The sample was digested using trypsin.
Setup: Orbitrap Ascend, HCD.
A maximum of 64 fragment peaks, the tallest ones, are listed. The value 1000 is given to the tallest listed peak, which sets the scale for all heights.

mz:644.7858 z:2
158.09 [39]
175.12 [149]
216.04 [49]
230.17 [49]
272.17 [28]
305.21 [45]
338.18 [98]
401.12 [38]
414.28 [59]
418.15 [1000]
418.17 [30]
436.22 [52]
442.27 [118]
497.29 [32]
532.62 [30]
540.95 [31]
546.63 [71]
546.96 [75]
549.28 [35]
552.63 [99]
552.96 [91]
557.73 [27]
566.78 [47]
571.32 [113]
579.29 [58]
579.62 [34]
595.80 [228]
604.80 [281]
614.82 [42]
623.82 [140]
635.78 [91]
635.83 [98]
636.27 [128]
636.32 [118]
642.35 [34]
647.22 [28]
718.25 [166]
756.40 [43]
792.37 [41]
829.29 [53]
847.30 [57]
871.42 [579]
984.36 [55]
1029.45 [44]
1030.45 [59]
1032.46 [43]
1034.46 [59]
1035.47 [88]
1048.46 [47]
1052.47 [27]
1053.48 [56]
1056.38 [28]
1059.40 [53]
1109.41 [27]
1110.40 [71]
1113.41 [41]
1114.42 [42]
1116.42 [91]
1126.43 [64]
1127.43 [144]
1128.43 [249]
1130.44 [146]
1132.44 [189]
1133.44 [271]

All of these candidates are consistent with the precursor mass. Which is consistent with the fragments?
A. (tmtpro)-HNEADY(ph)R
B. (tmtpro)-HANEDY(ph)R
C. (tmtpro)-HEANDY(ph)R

Answer: C
How many b and y ions match? 8 for A, 8 for B and 12 for C.

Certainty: 0.99
Fragment annotation: 418.15 is y2, 871.42 is b5, 595.80 is p-H3PO4^2, 718.25 is y5, 175.12 is y1, 636.27 is p-NH3^2, 442.27 is b1, 571.32 is b2, 635.78 is p-H2O^2, 414.28 is a1, 847.30 is y6, 829.29 is y6-H2O, 436.22 is b5^2, 216.04 is imm(Y(ph)), 305.21 is intact tag, 756.40 is b4, 158.09 is y1-NH3, 401.12 is y2-NH3, 642.35 is b3, 647.22 is y4, 557.73 is b6^2